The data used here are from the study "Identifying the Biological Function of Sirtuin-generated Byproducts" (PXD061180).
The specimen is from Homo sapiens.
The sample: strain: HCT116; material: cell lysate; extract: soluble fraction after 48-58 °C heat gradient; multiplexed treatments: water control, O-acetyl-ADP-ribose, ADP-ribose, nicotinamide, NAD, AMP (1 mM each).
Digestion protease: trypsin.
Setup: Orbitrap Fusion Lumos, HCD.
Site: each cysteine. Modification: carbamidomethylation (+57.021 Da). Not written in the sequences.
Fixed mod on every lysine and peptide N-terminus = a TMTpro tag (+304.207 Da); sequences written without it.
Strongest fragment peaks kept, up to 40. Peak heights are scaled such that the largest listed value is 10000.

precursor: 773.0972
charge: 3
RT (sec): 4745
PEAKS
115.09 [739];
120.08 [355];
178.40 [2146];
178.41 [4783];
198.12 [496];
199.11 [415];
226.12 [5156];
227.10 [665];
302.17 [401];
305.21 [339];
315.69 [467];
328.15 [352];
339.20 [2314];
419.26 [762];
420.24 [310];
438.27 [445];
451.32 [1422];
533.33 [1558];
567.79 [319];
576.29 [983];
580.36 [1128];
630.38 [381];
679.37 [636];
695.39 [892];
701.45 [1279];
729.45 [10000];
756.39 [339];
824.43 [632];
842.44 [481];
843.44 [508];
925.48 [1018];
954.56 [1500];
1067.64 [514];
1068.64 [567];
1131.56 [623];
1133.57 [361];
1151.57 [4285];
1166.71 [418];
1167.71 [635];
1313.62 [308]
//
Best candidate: S[Formyl]LPVPQLVPETEDEK
How sure: 90%
Not ruled out: none close
Modified residues: formylation on S1
Calculated mass: 2316.2710 Da
Precursor error: -0.5 ppm
Bonds covered: 12 of 14
Protein: Cytosolic acyl coenzyme A thioester hydrolase (ACOT7, O00154)
Neutral mass: 2316.270 Da
Stretches of unproven order: P5-Q6, P9-E10
Annotation: 198.12 is int(PQ-28); 199.11 is int(PE-28); 226.12 is int(PQ); 227.10 is int(PE); 305.21 is tag ion; 328.15 is int(PET); 339.20 is int(PQL); 420.24 is b1; 438.27 is int(VPQL); 451.32 is y1; 533.33 is b2; 576.29 is y7^2; 580.36 is y2; 630.38 is b3; 695.39 is y3; 701.45 is a4; 729.45 is b4; 824.43 is y4; 925.48 is y5; 954.56 is b6; 1067.64 is b7; 1068.64 is b7+i; 1133.57 is y7-18; 1151.57 is y7; 1166.71 is b8